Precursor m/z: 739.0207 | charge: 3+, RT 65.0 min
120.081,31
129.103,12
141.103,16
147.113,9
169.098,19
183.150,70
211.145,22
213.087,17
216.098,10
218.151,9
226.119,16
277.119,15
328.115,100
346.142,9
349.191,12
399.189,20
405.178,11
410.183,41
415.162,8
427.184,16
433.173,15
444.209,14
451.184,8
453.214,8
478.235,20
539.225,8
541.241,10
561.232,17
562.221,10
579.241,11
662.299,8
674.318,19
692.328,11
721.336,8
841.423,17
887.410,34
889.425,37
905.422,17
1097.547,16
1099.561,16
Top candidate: no confident match

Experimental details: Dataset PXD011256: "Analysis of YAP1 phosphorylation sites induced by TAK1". Material from Homo sapiens was analysed. The digesting enzyme was trypsin. The instrument in this experiment was LTQ Orbitrap Elite; ions were fragmented by HCD.